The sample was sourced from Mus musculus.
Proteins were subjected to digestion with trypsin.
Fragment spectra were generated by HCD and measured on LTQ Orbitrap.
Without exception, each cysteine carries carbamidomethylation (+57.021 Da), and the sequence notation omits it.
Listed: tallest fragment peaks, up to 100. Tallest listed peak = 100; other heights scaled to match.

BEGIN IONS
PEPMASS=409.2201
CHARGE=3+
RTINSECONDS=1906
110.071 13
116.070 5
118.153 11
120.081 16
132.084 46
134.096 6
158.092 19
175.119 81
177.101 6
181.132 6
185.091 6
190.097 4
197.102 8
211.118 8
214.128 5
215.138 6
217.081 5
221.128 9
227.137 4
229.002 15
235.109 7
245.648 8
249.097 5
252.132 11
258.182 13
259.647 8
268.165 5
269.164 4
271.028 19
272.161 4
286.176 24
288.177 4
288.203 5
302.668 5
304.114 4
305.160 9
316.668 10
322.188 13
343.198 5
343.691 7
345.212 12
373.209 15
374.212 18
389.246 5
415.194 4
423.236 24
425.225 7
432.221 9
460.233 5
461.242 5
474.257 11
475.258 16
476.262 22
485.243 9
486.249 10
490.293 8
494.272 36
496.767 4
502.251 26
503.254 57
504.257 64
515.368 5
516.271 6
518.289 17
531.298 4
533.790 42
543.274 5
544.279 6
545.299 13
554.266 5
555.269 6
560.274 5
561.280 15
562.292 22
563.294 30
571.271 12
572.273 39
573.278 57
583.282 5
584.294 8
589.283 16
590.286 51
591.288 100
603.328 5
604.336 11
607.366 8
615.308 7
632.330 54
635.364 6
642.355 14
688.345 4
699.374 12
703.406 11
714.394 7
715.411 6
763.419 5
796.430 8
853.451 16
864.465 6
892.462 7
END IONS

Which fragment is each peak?
132.084 a1 | 158.092 y1-17 | 175.119 y1 | 252.132 internal PGP | 268.165 internal GPL | 345.212 a3 | 415.194 y3-17 | 432.221 y3 | 496.767 y9-17^2 | 533.790 y10^2 | 545.299 y4 | 584.294 b6 | 642.355 y5 | 699.374 y6 | 796.430 y7 | 853.451 y8

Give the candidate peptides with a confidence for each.
[+28.0313]-MGRGPGPLQER, probability 90%

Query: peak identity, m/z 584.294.
The peak at m/z 584.294 is assigned to b6, which represents the first 6 residues (MGRGPG), charge 1+.

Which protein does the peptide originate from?
Matrin-3 (Matr3, Q8K310), residues 253 to 263 (other genes whose proteins hold it: 1).